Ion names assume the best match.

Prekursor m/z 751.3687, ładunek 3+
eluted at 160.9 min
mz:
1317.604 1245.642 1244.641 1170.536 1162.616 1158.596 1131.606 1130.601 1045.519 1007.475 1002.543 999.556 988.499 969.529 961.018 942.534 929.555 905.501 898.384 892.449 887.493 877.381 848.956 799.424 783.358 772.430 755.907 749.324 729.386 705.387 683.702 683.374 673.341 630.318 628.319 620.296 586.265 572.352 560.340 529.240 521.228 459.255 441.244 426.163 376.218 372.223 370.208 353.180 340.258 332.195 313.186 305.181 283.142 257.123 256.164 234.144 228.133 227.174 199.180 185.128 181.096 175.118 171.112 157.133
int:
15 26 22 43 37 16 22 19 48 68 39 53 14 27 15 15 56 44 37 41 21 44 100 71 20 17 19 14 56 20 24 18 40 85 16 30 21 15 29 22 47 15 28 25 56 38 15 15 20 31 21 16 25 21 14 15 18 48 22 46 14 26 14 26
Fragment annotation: y1 (175.118) | y5 (521.228) | y6 (620.296) | b11^2+ (628.319) | y7 (783.358) | y8 (898.384)
Possible sequences:
1. VVFEHITTEQAVDYVGSSDR (prob. 0.90)
Mods: none; Elemental formula: C98H150N26O35; Monoisotopic mass: 2251.0757 Da; Precursor mass error: +3.8 ppm; Bonds covered: 6 of 19; Measured neutral mass: 2251.084 Da

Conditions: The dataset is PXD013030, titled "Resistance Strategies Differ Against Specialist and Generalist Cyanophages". The proteins were cleaved with trypsin. Tandem mass spectra were obtained on Q Exactive by means of HCD fragmentation.